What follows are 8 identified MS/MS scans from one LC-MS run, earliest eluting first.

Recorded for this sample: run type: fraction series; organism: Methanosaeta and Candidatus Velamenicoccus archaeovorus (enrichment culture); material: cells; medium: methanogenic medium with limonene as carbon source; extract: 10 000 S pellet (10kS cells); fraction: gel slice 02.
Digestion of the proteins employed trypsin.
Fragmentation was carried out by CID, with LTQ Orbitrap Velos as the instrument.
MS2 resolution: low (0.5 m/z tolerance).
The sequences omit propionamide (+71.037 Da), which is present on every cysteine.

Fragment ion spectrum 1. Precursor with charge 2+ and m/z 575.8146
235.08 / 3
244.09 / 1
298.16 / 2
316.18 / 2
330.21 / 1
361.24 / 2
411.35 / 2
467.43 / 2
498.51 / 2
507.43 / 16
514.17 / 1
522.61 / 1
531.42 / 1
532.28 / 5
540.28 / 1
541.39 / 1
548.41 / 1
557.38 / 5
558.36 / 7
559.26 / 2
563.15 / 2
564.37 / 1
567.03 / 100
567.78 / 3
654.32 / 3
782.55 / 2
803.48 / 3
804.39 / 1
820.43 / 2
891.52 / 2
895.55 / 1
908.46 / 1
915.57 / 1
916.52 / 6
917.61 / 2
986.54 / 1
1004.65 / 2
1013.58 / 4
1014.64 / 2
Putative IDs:
#1 HPITQENIAK - 99%
Fragment matches: y9 = 1013.58, y9(2+) = 507.43, b2 +HP = 235.08, b7 = 820.43, b8(2+) +I = 467.43, y5-NH3 = 557.38, parent-H2O(2+) = 567.03, y9 M+1 = 1014.64

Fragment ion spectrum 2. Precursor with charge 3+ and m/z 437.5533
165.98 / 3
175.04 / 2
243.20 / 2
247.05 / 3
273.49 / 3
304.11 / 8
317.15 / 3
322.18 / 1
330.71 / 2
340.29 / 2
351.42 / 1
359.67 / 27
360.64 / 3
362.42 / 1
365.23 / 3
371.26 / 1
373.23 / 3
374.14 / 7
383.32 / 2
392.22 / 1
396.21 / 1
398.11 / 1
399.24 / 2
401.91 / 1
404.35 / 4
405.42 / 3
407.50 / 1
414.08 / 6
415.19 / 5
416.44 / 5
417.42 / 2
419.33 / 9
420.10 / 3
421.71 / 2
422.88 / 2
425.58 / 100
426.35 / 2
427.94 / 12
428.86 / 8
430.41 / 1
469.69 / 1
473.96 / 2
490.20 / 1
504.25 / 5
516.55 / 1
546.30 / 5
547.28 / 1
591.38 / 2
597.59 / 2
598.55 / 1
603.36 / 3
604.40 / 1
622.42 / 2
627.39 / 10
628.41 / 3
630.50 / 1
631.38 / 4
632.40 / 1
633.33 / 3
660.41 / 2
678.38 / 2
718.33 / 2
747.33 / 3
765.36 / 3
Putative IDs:
#1 KMIMSSSLEER - 99%
Fragment matches: y1 +R = 175.04, y2 +E = 304.11, y4 +LE = 546.30, y5 +S = 633.33, y5(2+) = 317.15, y7(2+) +SS = 404.35, b3 +KMI = 373.23, b5 +MS = 591.38, b6 +S = 678.38, b7 +S = 765.36, b7-H2O = 747.33, y4 M+1 = 547.28

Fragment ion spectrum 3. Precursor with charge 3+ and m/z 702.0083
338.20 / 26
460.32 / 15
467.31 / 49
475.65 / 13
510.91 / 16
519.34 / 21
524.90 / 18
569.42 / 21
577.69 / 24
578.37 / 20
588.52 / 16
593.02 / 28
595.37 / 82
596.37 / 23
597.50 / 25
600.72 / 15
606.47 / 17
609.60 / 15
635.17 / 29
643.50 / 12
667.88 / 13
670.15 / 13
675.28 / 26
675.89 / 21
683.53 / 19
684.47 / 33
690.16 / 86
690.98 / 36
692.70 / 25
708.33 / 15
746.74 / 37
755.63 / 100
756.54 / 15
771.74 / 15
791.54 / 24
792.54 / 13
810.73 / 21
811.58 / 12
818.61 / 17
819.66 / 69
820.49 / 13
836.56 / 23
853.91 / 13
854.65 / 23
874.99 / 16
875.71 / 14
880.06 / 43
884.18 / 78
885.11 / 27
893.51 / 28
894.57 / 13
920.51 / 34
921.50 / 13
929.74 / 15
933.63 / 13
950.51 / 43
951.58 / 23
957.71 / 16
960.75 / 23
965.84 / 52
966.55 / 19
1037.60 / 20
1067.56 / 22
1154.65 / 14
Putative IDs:
#1 KGNTAYGVEFSGGQLQEYR - 99%
Fragment matches: y2 +YR = 338.20, y3 +E = 467.31, y4 +Q = 595.37, y5 +L = 708.33, y6 +Q = 836.56, y7 +G = 893.51, y8 +G = 950.51, y9 +S = 1037.60, y9(2+) = 519.34, y10(2+) +F = 593.02, b8 = 791.54, b9 +E = 920.51, b10 +F = 1067.56, b11 +S = 1154.65, b12(2+) +G = 606.47, b15(2+) +GQL = 755.63, b16(2+) +Q = 819.66, b17(2+) +E = 884.18, b18(2+) +Y = 965.84, b12-H2O(2+) = 597.50, b17-H2O(2+) = 874.99, y4 M+1 = 596.37, b8 M+1 = 792.54, y7 M+1 = 894.57, b9 M+1 = 921.50, y8 M+1 = 951.58

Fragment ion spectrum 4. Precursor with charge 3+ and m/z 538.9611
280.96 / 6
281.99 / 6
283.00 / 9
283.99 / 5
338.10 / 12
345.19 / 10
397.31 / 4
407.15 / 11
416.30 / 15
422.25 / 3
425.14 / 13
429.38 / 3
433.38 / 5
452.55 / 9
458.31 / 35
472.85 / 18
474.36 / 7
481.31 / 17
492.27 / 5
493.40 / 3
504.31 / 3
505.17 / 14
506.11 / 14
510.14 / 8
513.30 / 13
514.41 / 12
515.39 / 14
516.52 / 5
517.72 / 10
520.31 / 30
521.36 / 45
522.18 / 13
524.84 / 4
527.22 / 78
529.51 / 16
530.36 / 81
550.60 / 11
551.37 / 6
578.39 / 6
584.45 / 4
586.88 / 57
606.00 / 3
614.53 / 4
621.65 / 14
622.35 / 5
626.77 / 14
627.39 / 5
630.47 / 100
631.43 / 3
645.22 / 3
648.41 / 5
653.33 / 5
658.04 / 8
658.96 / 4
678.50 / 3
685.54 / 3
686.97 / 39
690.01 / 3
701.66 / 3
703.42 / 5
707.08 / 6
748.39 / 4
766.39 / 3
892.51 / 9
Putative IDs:
#1 EILSLDIKDNEAVR - 99%
Fragment matches: y3 +AVR = 345.19, y4 +E = 474.36, y6 +DN = 703.42, y7(2+) +K = 416.30, y8(2+) +I = 472.85, y9(2+) +D = 530.36, y10(2+) +L = 586.88, y11(2+) +S = 630.47, y12(2+) +L = 686.97, y12(3+) = 458.31, y9-H2O(2+) = 521.36, b4-H2O = 425.14, b6-H2O = 653.33

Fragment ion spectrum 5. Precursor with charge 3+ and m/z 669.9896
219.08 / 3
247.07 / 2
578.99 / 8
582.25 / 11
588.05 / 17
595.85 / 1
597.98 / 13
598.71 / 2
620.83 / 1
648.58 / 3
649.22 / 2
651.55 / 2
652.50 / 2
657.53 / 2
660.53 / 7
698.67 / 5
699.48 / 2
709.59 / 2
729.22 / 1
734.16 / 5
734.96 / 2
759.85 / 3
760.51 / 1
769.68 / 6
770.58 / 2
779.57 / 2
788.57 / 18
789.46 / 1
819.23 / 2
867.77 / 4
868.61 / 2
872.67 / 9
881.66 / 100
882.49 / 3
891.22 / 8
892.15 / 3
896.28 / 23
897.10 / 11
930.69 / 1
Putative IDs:
#1 FVWGTNLDEASNDIRDR - 90%
Fragment matches: y11(2+) = 652.50, y13(2+) +TN = 759.85, y15(2+) +WG = 881.66, y15(3+) = 588.05, b2 +FV = 247.07, y15-H2O(2+) = 872.67, a2 = 219.08, y14(2+) or y6 = 788.57

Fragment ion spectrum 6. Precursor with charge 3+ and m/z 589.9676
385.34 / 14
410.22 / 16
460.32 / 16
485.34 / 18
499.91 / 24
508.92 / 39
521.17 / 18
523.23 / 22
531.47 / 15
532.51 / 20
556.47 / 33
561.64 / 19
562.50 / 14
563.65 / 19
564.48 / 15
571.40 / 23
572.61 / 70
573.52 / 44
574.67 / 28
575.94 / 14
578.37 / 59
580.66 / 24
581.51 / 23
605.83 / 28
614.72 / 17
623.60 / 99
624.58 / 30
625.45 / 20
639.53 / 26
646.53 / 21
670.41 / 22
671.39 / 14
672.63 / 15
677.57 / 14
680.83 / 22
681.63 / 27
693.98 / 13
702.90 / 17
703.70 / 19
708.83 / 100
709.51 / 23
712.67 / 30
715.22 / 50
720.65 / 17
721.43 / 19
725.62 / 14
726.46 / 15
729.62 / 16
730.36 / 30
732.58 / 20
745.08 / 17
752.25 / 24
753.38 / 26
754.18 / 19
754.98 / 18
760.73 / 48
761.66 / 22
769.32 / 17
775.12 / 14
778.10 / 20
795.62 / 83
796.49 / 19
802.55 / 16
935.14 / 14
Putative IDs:
#1 FDFLTQQQNDLVTAK - 99%
Fragment matches: y5 = 531.47, y6 +D = 646.53, y7 +N = 760.73, y9(2+) +QQ = 508.92, y11(2+) +TQ = 623.60, b12(2+) = 725.62, y7 M+1 = 761.66

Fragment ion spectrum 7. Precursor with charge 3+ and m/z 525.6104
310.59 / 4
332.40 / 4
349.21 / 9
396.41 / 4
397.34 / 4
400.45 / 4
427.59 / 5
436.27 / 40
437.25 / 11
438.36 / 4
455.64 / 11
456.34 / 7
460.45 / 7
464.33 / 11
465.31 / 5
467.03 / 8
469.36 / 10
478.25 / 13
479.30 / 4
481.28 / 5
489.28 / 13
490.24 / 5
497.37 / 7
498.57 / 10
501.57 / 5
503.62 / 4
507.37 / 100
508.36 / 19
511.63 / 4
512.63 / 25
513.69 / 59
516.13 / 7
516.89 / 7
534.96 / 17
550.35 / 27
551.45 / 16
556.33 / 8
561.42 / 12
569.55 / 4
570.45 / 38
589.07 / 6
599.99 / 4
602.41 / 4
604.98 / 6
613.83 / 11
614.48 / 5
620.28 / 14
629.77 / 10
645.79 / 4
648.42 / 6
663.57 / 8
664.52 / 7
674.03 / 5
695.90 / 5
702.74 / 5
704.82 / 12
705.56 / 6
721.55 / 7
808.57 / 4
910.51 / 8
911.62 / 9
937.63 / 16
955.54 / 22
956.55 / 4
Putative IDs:
#1 EIDHLISFIASSSR - 90%
Fragment matches: y3 +SSR = 349.21, y4 +S = 436.27, y5 +A = 507.37, y6 +I = 620.28, b6 = 721.55, b7 +S = 808.57, b8 +F = 955.54, b8(2+) = 478.25, b9(2+) +I = 534.96, b10(2+) +A = 570.45, b11(2+) +S = 613.83, y5-H2O = 489.28, y6-H2O = 602.41, b8-H2O(2+) = 469.36, b10-H2O(2+) = 561.42, y4 M+1 = 437.25, y5 M+1 = 508.36, b8 M+1 = 956.55

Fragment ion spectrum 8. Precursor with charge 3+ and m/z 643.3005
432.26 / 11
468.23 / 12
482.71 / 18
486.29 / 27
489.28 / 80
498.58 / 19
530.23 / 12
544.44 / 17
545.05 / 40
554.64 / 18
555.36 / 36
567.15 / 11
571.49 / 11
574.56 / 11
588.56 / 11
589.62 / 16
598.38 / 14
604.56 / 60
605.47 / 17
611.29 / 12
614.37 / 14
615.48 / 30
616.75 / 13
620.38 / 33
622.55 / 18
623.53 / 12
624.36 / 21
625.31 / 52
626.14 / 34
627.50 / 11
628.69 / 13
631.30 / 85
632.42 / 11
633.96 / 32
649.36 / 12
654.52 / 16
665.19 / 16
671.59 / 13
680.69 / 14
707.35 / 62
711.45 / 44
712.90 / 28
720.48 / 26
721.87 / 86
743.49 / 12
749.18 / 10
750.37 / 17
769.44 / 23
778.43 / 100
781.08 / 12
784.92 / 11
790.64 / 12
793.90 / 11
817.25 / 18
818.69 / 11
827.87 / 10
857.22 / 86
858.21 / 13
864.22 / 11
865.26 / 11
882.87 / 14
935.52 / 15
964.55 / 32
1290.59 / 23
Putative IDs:
#1 GTDVLYTDVWASMGQER - 99%
Fragment matches: y3 +QER = 432.26, y4 +G = 489.28, y5 +M = 620.38, y6 +S = 707.35, y7 +A = 778.43, y12(2+) = 721.87, b5 = 486.29, b6 +Y = 649.36, b7 +T = 750.37, b11(2+) = 611.29, b13(2+) +SM = 720.48, b14(2+) +G = 749.18, b13-H2O(2+) = 711.45, y8(2+) or b9(2+) = 482.71, b9 or y8 = 964.55